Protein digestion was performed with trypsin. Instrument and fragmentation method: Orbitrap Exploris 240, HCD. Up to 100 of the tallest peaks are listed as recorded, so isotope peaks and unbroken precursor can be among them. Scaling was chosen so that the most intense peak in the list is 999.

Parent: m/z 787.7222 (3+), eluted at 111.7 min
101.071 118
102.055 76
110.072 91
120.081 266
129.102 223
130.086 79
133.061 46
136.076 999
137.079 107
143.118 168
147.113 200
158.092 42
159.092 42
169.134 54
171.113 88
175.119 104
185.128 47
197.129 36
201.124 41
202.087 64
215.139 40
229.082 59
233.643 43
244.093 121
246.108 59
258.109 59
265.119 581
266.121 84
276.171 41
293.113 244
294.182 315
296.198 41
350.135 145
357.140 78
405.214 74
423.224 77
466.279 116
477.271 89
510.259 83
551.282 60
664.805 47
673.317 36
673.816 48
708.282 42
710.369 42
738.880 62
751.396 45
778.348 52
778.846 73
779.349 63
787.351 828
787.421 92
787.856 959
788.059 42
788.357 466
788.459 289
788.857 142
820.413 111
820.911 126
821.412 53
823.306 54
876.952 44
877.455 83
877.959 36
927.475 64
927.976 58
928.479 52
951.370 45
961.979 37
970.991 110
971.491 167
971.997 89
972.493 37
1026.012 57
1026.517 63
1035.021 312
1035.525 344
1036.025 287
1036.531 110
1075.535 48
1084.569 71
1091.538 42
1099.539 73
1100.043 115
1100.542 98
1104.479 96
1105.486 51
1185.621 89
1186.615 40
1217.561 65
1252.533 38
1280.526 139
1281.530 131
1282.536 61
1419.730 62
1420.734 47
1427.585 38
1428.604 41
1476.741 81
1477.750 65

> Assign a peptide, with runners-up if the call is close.
YEGASTLYGPHTLSGYIQEFK, 99%

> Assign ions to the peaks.
101.071  imm Q
102.055  imm E
110.072  imm H
120.081  imm F
129.102  y1-H2O
130.086  y1-NH3
136.076  imm Y
137.079  imm Y iso1
147.113  y1
197.129  int(TL-H2O)
201.124  int(LS)
215.139  int(TL)
258.109  int(QE)
265.119  a2
266.121  a2 iso1
276.171  y2-H2O
293.113  b2
294.182  y2
350.135  b3
405.214  y3-H2O
423.224  y3
551.282  y4
710.369  y12(2+)
738.880  y13(2+)
820.413  y14(2+)
820.911  y14(2+) iso1
821.412  y14(2+) iso2
876.952  y15(2+)
877.455  y15(2+) iso1
877.959  y15(2+) iso2
927.475  y16(2+)
927.976  y16(2+) iso1
928.479  y16(2+) iso2
961.979  y17-H2O(2+)
970.991  y17(2+)
971.491  y8
972.493  y8 iso1
1026.012  y19-H2O(2+)
1026.517  y19-H2O(2+) iso1
1035.021  y19(2+)
1035.525  y19(2+) iso1
1036.025  y19(2+) iso2
1036.531  y19(2+) iso3
1084.569  y9
1099.539  y20(2+)
1100.043  y20(2+) iso1
1100.542  y20(2+) iso2
1185.621  y10
1186.615  y10 iso1
1419.730  y12
1420.734  y12 iso1
1476.741  y13
1477.750  y13 iso1

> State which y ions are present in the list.
y1, y2, y3, y4, y8, y9, y10, y12, y13, y14, y15, y16, y17, y19 and y20.

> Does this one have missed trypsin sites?
Missed sites: 0.

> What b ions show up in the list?
b2 and b3.

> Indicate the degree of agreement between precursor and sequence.
A theoretical m/z of 787.7181 puts the error at +5.2 ppm.